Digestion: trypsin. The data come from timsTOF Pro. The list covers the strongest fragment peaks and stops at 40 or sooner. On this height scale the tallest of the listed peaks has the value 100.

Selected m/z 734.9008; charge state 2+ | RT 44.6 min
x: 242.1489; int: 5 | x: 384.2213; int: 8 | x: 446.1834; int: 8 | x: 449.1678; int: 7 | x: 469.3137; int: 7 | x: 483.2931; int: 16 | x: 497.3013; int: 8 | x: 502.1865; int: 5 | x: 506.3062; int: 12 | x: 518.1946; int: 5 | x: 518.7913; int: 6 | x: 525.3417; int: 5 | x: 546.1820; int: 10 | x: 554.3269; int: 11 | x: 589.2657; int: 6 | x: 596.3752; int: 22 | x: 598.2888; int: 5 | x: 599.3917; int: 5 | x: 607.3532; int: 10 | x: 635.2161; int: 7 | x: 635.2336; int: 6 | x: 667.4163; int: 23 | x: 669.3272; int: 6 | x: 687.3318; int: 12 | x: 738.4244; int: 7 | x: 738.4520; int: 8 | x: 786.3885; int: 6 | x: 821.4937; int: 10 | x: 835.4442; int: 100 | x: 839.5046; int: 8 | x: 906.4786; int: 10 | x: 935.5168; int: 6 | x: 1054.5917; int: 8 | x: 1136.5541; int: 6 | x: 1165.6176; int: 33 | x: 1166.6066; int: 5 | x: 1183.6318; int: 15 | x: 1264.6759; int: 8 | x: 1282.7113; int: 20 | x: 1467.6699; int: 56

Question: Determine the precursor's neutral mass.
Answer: 1467.787 Da, where the mass equals 2 times (m/z − 1.00728).

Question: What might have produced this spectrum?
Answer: AALAGLVAATNTEVPA
How sure: 99%

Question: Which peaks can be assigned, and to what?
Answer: {"242.1489": "int(LAG)", "384.2213": "b5", "469.3137": "a6", "497.3013": "b6", "596.3752": "b7", "667.4163": "b8", "738.4520": "b9", "821.4937": "b10-H2O", "839.5046": "b10", "935.5168": "b11-H2O", "1054.5917": "b12", "1165.6176": "b13-H2O", "1166.6066": "b13-NH3", "1183.6318": "b13", "1264.6759": "b14-H2O", "1282.7113": "b14"}
Apparently also in the isolation window: FGEDDAPMTAFIR/2 at m/z 735.34, with b4 449.1678, y4 506.3062, y5 607.3532, b6 635.2336